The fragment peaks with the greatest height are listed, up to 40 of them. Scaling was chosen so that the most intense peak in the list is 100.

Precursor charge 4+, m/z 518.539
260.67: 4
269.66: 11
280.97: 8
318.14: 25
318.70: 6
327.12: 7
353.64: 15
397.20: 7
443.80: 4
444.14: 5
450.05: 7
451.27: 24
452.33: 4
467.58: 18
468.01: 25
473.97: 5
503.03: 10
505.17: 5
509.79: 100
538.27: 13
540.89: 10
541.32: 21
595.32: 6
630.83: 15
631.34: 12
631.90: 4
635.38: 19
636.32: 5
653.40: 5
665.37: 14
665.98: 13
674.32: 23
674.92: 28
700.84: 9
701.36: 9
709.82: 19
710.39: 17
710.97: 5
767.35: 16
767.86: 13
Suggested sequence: (+304.21)-LTITHDGFASADSK(+304.21) (90%)
Modified residues: a TMTpro tag on the N-terminus and a TMTpro tag on K14
Formula: C79[13C]14H149N19[15N]4O29
Backbone bonds with an ion: 6 of 13
Protein match: Transcriptional regulator, ArsR family (KY5_7522c, A0A291QL40)
Order taken from the database: L1-F8
Assignments:
- 269.66: y2++
- 451.27: y1
- 452.33: y1 13C
- 538.27: y2
- 595.32: b8++
- 630.83: b9++
- 635.38: y3-H2O
- 653.40: y3
- 665.37: b10-H2O++
- 674.32: b10++
- 700.84: b11-H2O++
- 709.82: b11++
- 767.35: b12++

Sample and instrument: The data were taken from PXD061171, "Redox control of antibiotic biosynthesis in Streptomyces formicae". Species: Streptomyces formicae. Sample conditions: material: whole-cell biomass; medium: SFM agar; time: 5 days growth. Digestion of the proteins employed trypsin. MS instrument: Orbitrap Eclipse | fragmentation: CID. The fragment scans are low resolution (about ±0.5 m/z).